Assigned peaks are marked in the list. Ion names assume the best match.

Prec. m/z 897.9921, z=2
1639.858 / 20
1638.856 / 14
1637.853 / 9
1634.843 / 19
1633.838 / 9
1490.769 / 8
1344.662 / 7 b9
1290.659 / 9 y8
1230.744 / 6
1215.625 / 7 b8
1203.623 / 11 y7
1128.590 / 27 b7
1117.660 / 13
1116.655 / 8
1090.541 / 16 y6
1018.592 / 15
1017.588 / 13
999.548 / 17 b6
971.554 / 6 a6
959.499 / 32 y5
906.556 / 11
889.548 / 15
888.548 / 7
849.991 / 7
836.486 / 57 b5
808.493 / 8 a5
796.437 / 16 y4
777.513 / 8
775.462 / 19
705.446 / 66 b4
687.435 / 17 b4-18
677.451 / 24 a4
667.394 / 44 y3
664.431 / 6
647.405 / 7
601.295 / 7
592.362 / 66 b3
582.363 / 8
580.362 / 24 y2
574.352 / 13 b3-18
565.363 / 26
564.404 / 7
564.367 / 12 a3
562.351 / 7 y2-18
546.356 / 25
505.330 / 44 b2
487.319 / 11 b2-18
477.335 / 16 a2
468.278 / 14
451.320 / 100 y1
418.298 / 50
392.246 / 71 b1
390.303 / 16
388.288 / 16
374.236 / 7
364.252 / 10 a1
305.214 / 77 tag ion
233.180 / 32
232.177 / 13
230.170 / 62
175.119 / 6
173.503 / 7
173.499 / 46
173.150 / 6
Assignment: (tmtpro)-SLSLMYESEK(tmtpro)
P(correct): 99%
Molecular formula: C67[13C]14H133N13[15N]4O25S; Error: -1.9 ppm; Explained intensity: 59%; Bonds covered: 9 of 9; Source protein: Synaptosomal-associated protein 29 (Snap29, F7FPA1); Position in protein: 63-72; Protein's organism: Rattus norvegicus; Measured neutral mass: 1793.970 Da
Likely also present: (tmtpro)-IQTQIEVINK(tmtpro) (2+), giving 546.356 (b2), 565.363 (y2), 647.405 (b3), 775.462 (b4), 777.513 (y4), 888.548 (b5), 906.556 (y5), 1017.588 (b6), 1116.655 (b7)

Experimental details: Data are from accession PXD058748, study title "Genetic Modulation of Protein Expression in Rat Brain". Taxon: Rattus norvegicus. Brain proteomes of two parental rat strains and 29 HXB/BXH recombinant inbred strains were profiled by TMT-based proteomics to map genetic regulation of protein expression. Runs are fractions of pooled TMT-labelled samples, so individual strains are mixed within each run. Recorded for this sample: material: whole brain. Peptides were generated by digestion with trypsin. Instrument: Orbitrap Fusion (fragmentation by HCD).